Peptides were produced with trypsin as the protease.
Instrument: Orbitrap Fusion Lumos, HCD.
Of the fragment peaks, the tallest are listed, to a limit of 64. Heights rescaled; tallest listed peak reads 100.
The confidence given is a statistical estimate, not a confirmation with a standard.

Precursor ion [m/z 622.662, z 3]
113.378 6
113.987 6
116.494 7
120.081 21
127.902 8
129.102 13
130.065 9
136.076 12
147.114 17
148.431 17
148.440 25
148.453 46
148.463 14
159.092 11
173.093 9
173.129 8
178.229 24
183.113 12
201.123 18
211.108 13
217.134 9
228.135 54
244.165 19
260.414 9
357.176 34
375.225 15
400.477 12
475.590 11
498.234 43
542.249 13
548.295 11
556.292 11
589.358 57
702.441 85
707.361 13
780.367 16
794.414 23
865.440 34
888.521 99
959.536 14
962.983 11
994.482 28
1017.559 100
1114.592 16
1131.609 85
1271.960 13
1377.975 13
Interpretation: ISIGTWTIEASYQTAPK
How sure: 90%
Chemical formula: C85H132N20O27
Monoisotopic mass: 1864.9571 Da
Explained intensity: 15%
Backbone bonds with an ion: 5 of 16
Order not shown by the fragments: I1-S2, I3-I8, A10-A15
Peak labels:
113.378 6 ?
113.987 6 ?
116.494 7 ?
120.081 21 ?
127.902 8 ?
129.102 13 y1-18
130.065 9 ?
136.076 12 immonium Y
147.114 17 y1
148.431 17 ?
148.440 25 ?
148.453 46 ?
148.463 14 ?
159.092 11 immonium W
173.093 9 ?
173.129 8 a2
178.229 24 ?
183.113 12 b2-18
201.123 18 b2
211.108 13 ?
217.134 9 ?
228.135 54 ?
244.165 19 y2
260.414 9 ?
357.176 34 ?
375.225 15 ?
400.477 12 ?
475.590 11 ?
498.234 43 ?
542.249 13 ?
548.295 11 ?
556.292 11 ?
589.358 57 ?
702.441 85 ?
707.361 13 ?
780.367 16 ?
794.414 23 ?
865.440 34 y8
888.521 99 ?
959.536 14 ?
962.983 11 ?
994.482 28 y9
1017.559 100 ?
1114.592 16 ?
1131.609 85 ?
1271.960 13 ?
1377.975 13 ?
Probably co-isolated: INEWLTLVEK (2+), giving b2 228.135, b3 357.176, y3 375.225, y5 589.358, y6 702.441, y7 888.521, y8 1017.559, y9 1131.609